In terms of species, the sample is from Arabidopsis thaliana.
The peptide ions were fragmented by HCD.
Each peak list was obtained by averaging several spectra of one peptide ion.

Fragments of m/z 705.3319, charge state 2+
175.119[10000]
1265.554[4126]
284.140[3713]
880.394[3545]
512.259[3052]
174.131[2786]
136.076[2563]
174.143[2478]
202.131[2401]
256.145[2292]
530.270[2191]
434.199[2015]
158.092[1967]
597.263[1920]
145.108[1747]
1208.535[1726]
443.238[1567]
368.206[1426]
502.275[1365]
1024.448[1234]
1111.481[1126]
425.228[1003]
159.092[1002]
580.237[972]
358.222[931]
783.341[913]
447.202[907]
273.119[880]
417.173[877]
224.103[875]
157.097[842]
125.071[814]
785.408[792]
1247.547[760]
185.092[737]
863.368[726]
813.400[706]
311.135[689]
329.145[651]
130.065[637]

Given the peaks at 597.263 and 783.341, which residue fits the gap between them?
The spacing comes out at 186.078. That corresponds to tryptophan (W), residue mass 186.079.

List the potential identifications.
* (+144.10)-GPSGSPWYGSDR, probability 0.99

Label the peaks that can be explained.
  175.119 y1
  284.140 internal PW
  880.394 y7
  512.259 b5-H2O
  136.076 imm(Y)
  202.131 b1
  256.145 internal PW-CO
  530.270 b5
  434.199 y4
  158.092 y1-NH3
  597.263 y5
  145.108 cleaved tag
  1208.535 y11
  443.238 b4
  368.206 b3-H2O
  502.275 a5
  1024.448 y9
  1111.481 y10
  425.228 b4-H2O
  159.092 imm(W)
  580.237 y5-NH3
  358.222 a3
  783.341 y6
  447.202 internal PWY
  273.119 y2-NH3
  417.173 y4-NH3
  157.097 internal PS-CO
  785.408 a7
  185.092 internal PS
  863.368 y7-NH3
  813.400 b7
  329.145 internal PSGS

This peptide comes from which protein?
Chlorophyll a-b binding protein 2, chloroplastic (LHCB1.1, P0CJ48), residues 44 to 55 (not unique: other genes encoding it, 2).

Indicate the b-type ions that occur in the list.
b1, b4, b5 and b7.

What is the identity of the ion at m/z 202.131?
m/z: 202.131 | Ion: b1 | Description: the first residue (G), charge 1+

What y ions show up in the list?
y1, y4, y5, y6, y7, y9, y10 and y11.